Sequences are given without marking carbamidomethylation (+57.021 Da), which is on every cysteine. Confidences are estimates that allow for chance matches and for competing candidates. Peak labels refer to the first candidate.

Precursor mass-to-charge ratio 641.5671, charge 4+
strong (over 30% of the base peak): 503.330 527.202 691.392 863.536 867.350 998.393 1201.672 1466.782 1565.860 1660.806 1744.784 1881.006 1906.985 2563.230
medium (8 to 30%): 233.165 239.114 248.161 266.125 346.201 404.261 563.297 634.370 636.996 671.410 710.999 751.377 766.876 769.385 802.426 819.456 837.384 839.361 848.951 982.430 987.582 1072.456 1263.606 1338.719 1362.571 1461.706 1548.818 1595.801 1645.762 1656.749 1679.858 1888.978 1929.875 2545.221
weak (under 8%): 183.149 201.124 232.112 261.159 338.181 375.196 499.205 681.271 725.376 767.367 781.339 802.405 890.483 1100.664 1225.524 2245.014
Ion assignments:
m/z 201.124: internal-VT
m/z 239.114: internal-TH
m/z 266.125: internal-GAH
m/z 346.201: y6++
m/z 404.261: y3
m/z 499.205: a5
m/z 503.330: y4
m/z 527.202: b5
m/z 634.370: y5
m/z 681.271: b7
m/z 691.392: y6
m/z 725.376: y14-NH3++
m/z 802.426: y7-NH3
m/z 819.456: y7
m/z 837.384: b16++
m/z 839.361: a8
m/z 848.951: y16++
m/z 867.350: b8
m/z 890.483: y8
m/z 998.393: b9
m/z 1201.672: y11
m/z 1225.524: b12
m/z 1338.719: y12
m/z 1362.571: b13
m/z 1466.782: y14
m/z 1548.818: y15-NH3
m/z 1565.860: y15
m/z 1679.858: y16-NH3
m/z 1744.784: b17
m/z 1929.875: b19
m/z 2563.230: precursor
Candidates, best first:
1. CGTHAPGWMVGAHPTLAQGMVTRK (confident)
Chemical formula: C110H175N35O30S3
Error: -0.5 ppm
Intensity explained: 52%
Backbone bonds with an ion: 13 of 23
Measured neutral mass: 2562.239 Da
Residues the ladder does not order: C1-A5, P6-G7, G11-A12, P14-L16, T22-K24

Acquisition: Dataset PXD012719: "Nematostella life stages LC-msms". Organism: Nematostella vectensis. Digestion: trypsin. These spectra were measured on Q Exactive. Charge deconvolution was applied to those fragments whose charge was readable.